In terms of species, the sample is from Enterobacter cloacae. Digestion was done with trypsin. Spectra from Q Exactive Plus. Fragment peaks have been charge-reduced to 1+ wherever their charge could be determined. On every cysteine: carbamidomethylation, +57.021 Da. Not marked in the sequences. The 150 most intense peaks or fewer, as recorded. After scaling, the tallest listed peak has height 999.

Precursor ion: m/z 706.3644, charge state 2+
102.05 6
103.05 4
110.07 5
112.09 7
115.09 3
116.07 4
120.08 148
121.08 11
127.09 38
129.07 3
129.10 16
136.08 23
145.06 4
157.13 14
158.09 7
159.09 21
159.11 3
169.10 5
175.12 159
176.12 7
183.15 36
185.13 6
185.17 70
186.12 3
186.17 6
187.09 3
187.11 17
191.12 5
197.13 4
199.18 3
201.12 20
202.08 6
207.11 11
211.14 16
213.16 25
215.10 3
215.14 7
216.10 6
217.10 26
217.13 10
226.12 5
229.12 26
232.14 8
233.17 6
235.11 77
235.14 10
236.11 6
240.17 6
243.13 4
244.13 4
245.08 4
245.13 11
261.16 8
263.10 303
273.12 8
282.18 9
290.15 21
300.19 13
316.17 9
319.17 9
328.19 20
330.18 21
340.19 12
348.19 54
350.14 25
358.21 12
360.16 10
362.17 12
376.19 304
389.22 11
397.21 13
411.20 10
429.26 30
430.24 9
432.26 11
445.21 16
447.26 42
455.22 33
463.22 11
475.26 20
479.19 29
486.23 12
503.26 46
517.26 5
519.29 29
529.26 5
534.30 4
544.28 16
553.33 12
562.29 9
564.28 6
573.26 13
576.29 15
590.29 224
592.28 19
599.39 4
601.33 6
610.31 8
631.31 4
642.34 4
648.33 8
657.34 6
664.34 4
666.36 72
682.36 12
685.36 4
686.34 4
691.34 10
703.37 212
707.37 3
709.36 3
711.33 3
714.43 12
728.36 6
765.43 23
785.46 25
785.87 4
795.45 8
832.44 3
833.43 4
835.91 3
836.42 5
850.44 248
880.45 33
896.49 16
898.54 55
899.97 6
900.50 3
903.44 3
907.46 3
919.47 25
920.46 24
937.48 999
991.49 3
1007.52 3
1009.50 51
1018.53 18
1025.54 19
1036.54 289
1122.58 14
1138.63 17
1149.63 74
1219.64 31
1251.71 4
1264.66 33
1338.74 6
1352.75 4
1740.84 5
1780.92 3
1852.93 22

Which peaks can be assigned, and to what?
175.12 → y1
290.15 → y2
389.22 → y3
503.26 → y4
590.29 → y5
703.37 → y6
850.44 → y7
937.48 → y8
1036.54 → y9
1149.63 → y10
1264.66 → y11
263.10 → b2
376.19 → b3
475.26 → b4
562.29 → b5
709.36 → b6
1122.58 → b10
158.09 → y1-NH3
273.12 → y2-NH3
486.23 → y4-NH3
573.26 → y5-NH3
685.36 → y6-H2O
686.34 → y6-NH3
832.44 → y7-H2O
919.47 → y8-H2O
920.46 → y8-NH3
1018.53 → y9-H2O
544.28 → b5-H2O
691.34 → b6-H2O
235.11 → a2
348.19 → a3
447.26 → a4
534.30 → a5
159.11 → VS-CO internal
169.10 → VS-H2O internal
185.17 → LV-CO internal
187.11 → VS internal
201.12 → IS internal
202.08 → SN internal
213.16 → LV internal
215.10 → VD internal
229.12 → DL internal
233.17 → FI-CO internal
261.16 → FI internal
282.18 → LVS-H2O internal
300.19 → LVS internal
328.19 → DLV internal
112.09 → immonium R-NH3
120.08 → immonium F
121.08 → immonium F 13C
176.12 → y1 13C
186.17 → LV-CO internal 13C
236.11 → a2 13C

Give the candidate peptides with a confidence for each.
FDLVSFISNVDR (0.99)